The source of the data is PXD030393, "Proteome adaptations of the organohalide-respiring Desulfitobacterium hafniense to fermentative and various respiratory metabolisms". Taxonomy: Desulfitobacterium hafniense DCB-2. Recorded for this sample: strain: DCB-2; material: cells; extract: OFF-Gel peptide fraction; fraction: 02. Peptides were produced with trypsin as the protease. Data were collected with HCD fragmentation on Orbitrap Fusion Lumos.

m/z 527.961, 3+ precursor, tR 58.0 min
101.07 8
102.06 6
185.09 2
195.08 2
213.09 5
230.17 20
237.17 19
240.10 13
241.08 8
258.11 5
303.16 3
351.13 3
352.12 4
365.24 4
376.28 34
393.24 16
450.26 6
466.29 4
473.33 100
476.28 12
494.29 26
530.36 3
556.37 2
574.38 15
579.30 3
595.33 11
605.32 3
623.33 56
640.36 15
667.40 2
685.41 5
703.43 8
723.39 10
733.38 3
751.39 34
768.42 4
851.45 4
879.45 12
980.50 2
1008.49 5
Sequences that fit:
  (tmt)-YTEQQETPK(tmt) (99%)
Molecular formula: C64[13C]8H114N14[15N]2O23 | Backbone bonds with an ion: 8 of 8 | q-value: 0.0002 | Source protein: ParB-like partition protein (Dhaf_4953, B8G0K9) | Location: 217-225 | Protein's organism: Desulfitobacterium hafniense | Observed mass: 1580.861 Da
Labelled peaks: 473.33 is y2+ | 623.33 is b3+ | 751.39 is b4+ | 376.28 is y1+ | 494.29 is b2+ | 230.17 is tag ion | 237.17 is y2++ | 393.24 is b1+ | 574.38 is y3+ | 240.10 is int(EQ-H2O) | 476.28 is b2-H2O+ | 879.45 is b5+ | 595.33 is a3+ | 723.39 is a4+ | 101.07 is imm. Q | 703.43 is y4+ | 102.06 is imm. E | 258.11 is int(EQ) | 1008.49 is b6+ | 685.41 is y4-H2O+ | 365.24 is a1+ | 851.45 is a5+ | 466.29 is a2+ | 605.32 is b3-H2O+ | 733.38 is b4-H2O+ | 556.37 is y3-H2O+ | 980.50 is a6+